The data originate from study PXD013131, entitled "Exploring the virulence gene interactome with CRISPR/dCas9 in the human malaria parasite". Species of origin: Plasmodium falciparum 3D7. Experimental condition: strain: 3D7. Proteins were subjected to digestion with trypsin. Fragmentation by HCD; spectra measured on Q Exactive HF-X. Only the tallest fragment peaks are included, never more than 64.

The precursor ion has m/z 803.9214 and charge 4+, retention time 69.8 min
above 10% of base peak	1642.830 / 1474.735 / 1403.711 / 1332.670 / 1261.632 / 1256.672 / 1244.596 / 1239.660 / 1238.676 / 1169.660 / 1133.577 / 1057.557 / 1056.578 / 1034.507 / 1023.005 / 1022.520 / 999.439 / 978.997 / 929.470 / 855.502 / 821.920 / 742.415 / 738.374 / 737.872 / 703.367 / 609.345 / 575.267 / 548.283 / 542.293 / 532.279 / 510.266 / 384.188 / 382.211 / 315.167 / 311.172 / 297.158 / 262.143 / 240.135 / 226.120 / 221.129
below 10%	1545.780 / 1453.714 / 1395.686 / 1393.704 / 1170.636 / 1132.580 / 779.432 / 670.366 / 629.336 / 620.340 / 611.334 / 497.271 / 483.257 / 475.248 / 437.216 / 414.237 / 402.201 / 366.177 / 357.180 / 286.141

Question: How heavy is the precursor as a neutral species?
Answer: That works out to 3211.656 Da: (m/z − 1.00728) × 4.

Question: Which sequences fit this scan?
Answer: GKDIQSLLSNLSVGSAPAAAAQVTTEKPSEDK
Match confidence: almost certain
Competing matches: none

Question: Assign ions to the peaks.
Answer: 240.135 -> APA internal | 262.143 -> y2+ | 311.172 -> APAA internal | 315.167 -> b6++ | 357.180 -> DIQ internal | 382.211 -> PAAAA internal | 402.201 -> SNLS internal | 414.237 -> b4+ | 510.266 -> PAAAAQ internal | 542.293 -> b5+ | 548.283 -> y16+++ | 575.267 -> y5+ | 620.340 -> b12-NH3++ | 629.336 -> b6+ | 703.367 -> y6+ | 737.872 -> y14++ | 738.374 -> y14++ iso1 | 742.415 -> b7+ | 821.920 -> y16++ | 855.502 -> b8+ | 929.470 -> y19++ | 978.997 -> y20++ | 1022.520 -> y21++ | 1034.507 -> y9+ | 1056.578 -> b10+ | 1133.577 -> y10+ | 1169.660 -> b11+ | 1238.676 -> b12-H2O+ | 1239.660 -> b12-NH3+ | 1244.596 -> y11-NH3+ | 1256.672 -> b12+ | 1261.632 -> y11+ | 1332.670 -> y12+ | 1403.711 -> y13+ | 1474.735 -> y14+ | 1545.780 -> y15+ | 1642.830 -> y16+

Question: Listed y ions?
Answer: y2, y5, y6, y9, y10, y11, y12, y13, y14, y15, y16, y19, y20 and y21.

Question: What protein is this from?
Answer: 60S acidic ribosomal protein P1, putative (PF3D7_1103100, Q8IIX0), residues 63 to 94.

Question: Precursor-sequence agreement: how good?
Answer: m/z (calc) = 803.9216; error = -0.2 ppm.

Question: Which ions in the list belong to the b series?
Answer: b4, b5, b6, b7, b8, b10, b11 and b12.